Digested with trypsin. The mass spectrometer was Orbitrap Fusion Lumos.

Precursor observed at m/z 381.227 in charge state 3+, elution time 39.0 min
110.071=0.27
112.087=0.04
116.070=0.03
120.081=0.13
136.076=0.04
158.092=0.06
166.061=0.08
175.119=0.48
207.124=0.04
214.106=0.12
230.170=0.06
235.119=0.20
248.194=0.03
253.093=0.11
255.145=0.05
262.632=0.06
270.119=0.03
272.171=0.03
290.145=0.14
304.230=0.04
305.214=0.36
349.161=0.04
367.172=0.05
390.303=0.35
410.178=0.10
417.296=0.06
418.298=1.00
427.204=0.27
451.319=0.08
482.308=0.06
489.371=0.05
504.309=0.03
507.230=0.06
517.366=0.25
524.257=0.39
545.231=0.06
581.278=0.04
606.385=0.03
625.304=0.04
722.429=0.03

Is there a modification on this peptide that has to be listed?
Yes, record a TMTpro tag on the N-terminus.

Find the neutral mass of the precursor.
1140.659 Da = 3 × (m/z − 1.00728).

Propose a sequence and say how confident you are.
#1 [+304.2071]-LVTPHDR | confident

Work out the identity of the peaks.
110.071 imm H, 112.087 imm R-17, 158.092 y1-17, 175.119 y1, 207.124 internal-PH-28, 214.106 y3^2, 235.119 internal-PH, 253.093 internal-HD, 262.632 y4^2, 290.145 y2, 305.214 whole tag, 390.303 a1, 410.178 y3-17, 418.298 b1, 427.204 y3, 489.371 a2, 507.230 y4-17, 517.366 b2, 524.257 y4, 625.304 y5

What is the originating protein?
SHC-transforming protein 1 (Shc1, P98083), residues 322 to 328.

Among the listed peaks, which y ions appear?
y1, y2, y3, y4 and y5.

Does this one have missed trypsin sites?
No site was missed.